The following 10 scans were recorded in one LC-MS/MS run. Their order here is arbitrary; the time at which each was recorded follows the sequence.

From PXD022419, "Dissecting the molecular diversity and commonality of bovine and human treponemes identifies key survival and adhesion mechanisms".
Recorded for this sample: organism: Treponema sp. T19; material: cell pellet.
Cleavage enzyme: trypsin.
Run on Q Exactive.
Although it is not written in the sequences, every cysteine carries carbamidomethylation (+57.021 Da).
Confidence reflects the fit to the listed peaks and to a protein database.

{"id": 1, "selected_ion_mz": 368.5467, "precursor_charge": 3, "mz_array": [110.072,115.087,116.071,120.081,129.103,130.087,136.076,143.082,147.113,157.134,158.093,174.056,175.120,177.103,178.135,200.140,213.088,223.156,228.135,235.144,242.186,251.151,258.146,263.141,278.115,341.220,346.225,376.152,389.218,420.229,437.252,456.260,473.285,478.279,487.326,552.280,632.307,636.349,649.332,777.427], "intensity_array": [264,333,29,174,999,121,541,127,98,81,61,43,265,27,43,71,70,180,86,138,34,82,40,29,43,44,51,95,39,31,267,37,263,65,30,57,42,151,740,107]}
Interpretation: AAALKPDYVR
Certainty: very high, 99%
Assigned peaks: 115.087: a2 | 136.076: Imm-Y | 143.082: b2 | 158.093: y1-NH3 | 175.120: y1 | 213.088: int(PD) | 235.144: int(YV-CO) | 242.186: int(LK) | 263.141: int(YV) | 376.152: int(PDY) | 389.218: y6++ | 420.229: y3-NH3 | 437.252: y3 | 552.280: y4 | 632.307: y5-NH3 | 649.332: y5 | 777.427: y6
Retention time: 26.4 min

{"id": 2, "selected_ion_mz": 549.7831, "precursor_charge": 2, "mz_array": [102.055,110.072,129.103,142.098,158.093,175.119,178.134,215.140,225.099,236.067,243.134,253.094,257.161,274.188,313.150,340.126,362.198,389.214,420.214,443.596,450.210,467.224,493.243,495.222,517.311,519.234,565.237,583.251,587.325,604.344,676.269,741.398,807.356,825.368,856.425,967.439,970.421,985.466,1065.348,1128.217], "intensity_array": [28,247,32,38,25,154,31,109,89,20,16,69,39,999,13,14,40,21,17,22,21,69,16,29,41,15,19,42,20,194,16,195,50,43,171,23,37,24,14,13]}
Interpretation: LEDHSKDVR
Certainty: very high, 99%
Assigned peaks: 102.055: Imm-E | 110.072: Imm-H | 158.093: y1-NH3 | 175.119: y1 | 215.140: a2 | 225.099: int(HS) | 243.134: b2 | 253.094: int(DH) | 257.161: y2-NH3 | 274.188: y2 | 340.126: int(DHS) | 362.198: y6-H2O++ | 389.214: y3 | 467.224: a4 | 493.243: y8++ | 495.222: b4 | 517.311: y4 | 587.325: y5-NH3 | 604.344: y5 | 741.398: y6 | 807.356: b7-H2O | 825.368: b7 | 856.425: y7 | 985.466: y8
Retention time: 13.8 min

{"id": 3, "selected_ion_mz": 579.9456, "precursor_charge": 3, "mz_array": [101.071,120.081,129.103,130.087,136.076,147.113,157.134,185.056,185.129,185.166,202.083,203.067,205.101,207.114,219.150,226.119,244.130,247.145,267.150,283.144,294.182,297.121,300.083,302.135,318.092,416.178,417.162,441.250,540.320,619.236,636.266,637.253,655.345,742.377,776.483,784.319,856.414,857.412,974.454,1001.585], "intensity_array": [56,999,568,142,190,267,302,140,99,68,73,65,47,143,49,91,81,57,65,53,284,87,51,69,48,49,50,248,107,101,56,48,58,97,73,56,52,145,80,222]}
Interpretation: NDDKYFVNSDVFFK
Certainty: very high, 99%
Assigned peaks: 120.081: Imm-F | 129.103: y1-H2O | 130.087: y1-NH3 | 136.076: Imm-Y | 147.113: y1 | 185.056: int(SD-H2O) | 202.083: a2 | 203.067: int(SD) | 219.150: int(FV-CO) | 244.130: int(DK) | 247.145: int(FV) | 294.182: y2 | 302.135: int(SDV) | 416.178: int(VNSD) | 441.250: y3 | 540.320: y4 | 619.236: b5-NH3 | 636.266: b5 | 655.345: y5 | 742.377: y6 | 856.414: y7
Retention time: 85.0 min

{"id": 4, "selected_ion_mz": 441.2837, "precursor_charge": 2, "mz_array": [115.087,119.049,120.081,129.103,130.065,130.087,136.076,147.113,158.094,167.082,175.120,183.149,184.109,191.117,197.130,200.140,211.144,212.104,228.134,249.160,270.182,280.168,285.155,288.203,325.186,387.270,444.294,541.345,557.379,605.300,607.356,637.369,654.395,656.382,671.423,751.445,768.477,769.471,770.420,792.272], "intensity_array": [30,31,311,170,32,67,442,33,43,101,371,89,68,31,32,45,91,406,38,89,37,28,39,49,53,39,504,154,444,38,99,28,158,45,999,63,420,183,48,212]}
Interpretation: IPNLGVLR
Certainty: very high, 99%
Assigned peaks: 158.094: y1-NH3 | 175.120: y1 | 183.149: a2 | 184.109: int(PN-CO) | 200.140: int(NL-CO) | 211.144: b2 | 212.104: int(PN) | 228.134: int(NL) | 270.182: int(LGV) | 285.155: int(NLG) | 288.203: y2 | 325.186: b3 | 387.270: y3 | 444.294: y4 | 557.379: y5 | 654.395: y6-NH3 | 671.423: y6 | 751.445: y7-NH3 | 768.477: y7
Retention time: 48.8 min

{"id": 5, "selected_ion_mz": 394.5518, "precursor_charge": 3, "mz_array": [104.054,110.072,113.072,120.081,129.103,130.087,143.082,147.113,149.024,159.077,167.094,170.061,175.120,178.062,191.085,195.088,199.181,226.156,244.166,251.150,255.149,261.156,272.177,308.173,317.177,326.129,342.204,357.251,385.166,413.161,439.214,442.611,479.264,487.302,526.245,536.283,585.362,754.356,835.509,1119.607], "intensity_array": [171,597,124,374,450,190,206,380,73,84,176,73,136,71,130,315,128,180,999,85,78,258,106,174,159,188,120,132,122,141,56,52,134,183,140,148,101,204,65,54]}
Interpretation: ASMGHLIDLPK
Certainty: very high, 99%
Assigned peaks: 104.054: Imm-M | 110.072: Imm-H | 129.103: y1-H2O | 130.087: y1-NH3 | 147.113: y1 | 159.077: b2 | 226.156: y2-H2O | 244.166: y2 | 308.173: int(GHL) | 326.129: int(MGH) | 342.204: int(LID) | 357.251: y3 | 413.161: int(SMGH) | 439.214: int(MGHL) | 479.264: int(HLID) | 585.362: y5 | 835.509: y7
Retention time: 44.4 min

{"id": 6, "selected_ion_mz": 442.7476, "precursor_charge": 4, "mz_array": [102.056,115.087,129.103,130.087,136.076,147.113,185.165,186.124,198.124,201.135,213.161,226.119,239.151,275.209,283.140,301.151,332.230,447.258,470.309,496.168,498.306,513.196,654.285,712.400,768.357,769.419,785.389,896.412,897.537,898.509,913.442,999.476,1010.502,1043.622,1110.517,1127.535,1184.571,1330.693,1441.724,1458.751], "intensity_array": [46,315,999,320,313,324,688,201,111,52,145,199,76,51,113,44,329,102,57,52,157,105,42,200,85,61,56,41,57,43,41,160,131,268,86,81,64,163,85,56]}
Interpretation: IVPQGDDVRIEVDGKK
Certainty: very high, 99%
Assigned peaks: 102.056: Imm-E | 129.103: y1-H2O | 130.087: y1-NH3 | 147.113: y1 | 185.165: a2 | 213.161: b2 | 275.209: y2 | 283.140: int(PQG) | 301.151: int(DGK) | 332.230: y3 | 447.258: y4 | 498.306: int(VRIE) | 513.196: int(PQGDD) | 1043.622: y9 | 1330.693: y12 | 1441.724: y13-NH3 | 1458.751: y13
Retention time: 32.8 min

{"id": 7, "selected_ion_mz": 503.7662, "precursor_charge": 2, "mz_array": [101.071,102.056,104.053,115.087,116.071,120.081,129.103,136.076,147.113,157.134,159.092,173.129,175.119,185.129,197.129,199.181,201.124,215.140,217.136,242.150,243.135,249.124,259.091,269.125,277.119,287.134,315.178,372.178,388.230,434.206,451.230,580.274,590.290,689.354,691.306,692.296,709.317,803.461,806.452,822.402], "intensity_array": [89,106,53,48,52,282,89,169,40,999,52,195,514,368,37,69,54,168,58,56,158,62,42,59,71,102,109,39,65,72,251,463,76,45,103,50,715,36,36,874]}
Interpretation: ALLEEFER
Certainty: very high, 99%
Assigned peaks: 102.056: Imm-E | 120.081: Imm-F | 157.134: a2 | 175.119: y1 | 185.129: b2 | 215.140: int(LE-CO) | 243.135: int(LE) | 249.124: int(EF-CO) | 259.091: int(EE) | 277.119: int(EF) | 287.134: y2-NH3 | 372.178: int(LEE) | 434.206: y3-NH3 | 451.230: y3 | 580.274: y4 | 691.306: y5-H2O | 692.296: y5-NH3 | 709.317: y5 | 822.402: y6
Retention time: 50.1 min

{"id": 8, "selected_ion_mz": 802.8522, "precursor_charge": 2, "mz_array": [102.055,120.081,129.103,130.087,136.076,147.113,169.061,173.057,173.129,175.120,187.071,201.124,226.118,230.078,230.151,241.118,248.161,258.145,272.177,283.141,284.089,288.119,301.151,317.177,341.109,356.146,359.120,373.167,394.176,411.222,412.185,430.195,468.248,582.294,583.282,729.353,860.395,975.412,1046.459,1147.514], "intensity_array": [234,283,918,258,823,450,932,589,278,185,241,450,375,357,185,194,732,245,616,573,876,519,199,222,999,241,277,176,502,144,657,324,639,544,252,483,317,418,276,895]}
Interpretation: EGDGVTADMFNGYTK
Certainty: very high, 99%
Assigned peaks: 102.055: a1 | 120.081: Imm-F | 129.103: y1-H2O | 130.087: y1-NH3 | 136.076: Imm-Y | 147.113: y1 | 169.061: b2-H2O | 173.057: int(GD) | 173.129: int(VT-CO) | 187.071: b2 | 201.124: int(VT) | 230.078: int(GDG) | 230.151: y2-H2O | 248.161: y2 | 258.145: int(GVT) | 284.089: b3-H2O | 288.119: int(TAD) | 341.109: b4-H2O | 359.120: b4 | 411.222: y3 | 468.248: y4 | 582.294: y5 | 729.353: y6 | 860.395: y7 | 975.412: y8 | 1046.459: y9 | 1147.514: y10
Retention time: 51.4 min

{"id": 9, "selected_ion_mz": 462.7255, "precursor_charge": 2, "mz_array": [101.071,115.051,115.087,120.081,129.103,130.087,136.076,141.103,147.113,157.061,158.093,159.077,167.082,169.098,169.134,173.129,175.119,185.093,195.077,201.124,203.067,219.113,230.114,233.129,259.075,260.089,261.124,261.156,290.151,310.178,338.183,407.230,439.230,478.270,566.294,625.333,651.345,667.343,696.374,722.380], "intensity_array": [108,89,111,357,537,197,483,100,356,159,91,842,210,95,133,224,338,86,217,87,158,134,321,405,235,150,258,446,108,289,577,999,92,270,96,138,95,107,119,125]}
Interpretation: SDGVIDYR
Certainty: very high, 99%
Assigned peaks: 136.076: Imm-Y | 158.093: y1-NH3 | 175.119: y1 | 203.067: b2 | 260.089: b3 | 338.183: y2 | 566.294: y4 | 722.380: y6
Looks chimeric with: TGAAFAPYK (2+, m/z 463.24): 147.113: y1 | 159.077: b2 | 230.114: b3 | 310.178: y2 | 407.230: y3 | 478.270: y4 | 625.333: y5 | 696.374: y6
Retention time: 32.6 min

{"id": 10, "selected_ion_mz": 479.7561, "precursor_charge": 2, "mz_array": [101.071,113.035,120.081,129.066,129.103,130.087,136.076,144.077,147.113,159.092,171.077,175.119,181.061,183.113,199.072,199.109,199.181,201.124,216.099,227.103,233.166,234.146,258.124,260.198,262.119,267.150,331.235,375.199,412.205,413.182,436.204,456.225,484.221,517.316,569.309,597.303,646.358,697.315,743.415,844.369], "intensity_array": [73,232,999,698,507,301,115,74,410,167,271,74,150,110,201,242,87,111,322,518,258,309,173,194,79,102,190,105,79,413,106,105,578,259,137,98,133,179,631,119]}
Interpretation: TNPEWALK
Certainty: very high, 99%
Assigned peaks: 129.103: y1-H2O | 130.087: y1-NH3 | 147.113: y1 | 159.092: Imm-W | 199.072: b2-NH3 | 216.099: b2 | 260.198: y2 | 331.235: y3 | 413.182: int(PEW) | 484.221: int(PEWA) | 517.316: y4 | 597.303: int(PEWAL) | 646.358: y5 | 743.415: y6
Retention time: 38.8 min